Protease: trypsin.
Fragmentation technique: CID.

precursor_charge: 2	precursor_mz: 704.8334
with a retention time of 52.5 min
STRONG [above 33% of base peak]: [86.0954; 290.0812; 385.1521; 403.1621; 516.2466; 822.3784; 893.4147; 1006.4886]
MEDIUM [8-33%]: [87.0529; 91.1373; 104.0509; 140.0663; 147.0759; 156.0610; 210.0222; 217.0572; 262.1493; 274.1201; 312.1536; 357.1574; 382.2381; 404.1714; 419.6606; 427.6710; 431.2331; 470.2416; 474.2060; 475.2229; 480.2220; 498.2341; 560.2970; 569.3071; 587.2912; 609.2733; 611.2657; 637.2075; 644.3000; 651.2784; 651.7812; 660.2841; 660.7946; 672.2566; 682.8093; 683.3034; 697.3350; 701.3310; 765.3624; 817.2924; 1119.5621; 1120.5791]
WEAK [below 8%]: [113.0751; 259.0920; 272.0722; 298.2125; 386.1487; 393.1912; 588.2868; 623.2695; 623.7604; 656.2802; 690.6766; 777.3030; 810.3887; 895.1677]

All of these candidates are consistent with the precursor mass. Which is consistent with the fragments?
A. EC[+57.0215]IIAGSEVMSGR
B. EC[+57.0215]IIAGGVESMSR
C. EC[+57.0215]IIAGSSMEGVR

Chosen: B (EC[+57.0215]IIAGGVESMSR). Looking at matched b and y ions, we get 11 for A, 16 for B and 11 for C.

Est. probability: 99%
Fragment assignments: 893.4147 -> y9, 822.3784 -> y8, 86.0954 -> L/I immonium, 403.1621 -> b3, 516.2466 -> b4, 385.1521 -> b3-H2O, 290.0812 -> b2, 1006.4886 -> y10, 480.2220 -> y4, 262.1493 -> y2, 587.2912 -> b5, 498.2341 -> b4-H2O, 560.2970 -> y11++, 644.3000 -> b6, 274.1201 -> internal C[+57.0215]I, 701.3310 -> b7, 1119.5621 -> y11, 104.0509 -> M immonium, 609.2733 -> y5, 765.3624 -> y7, 298.2125 -> internal IIA, 393.1912 -> y3, 272.0722 -> b2-H2O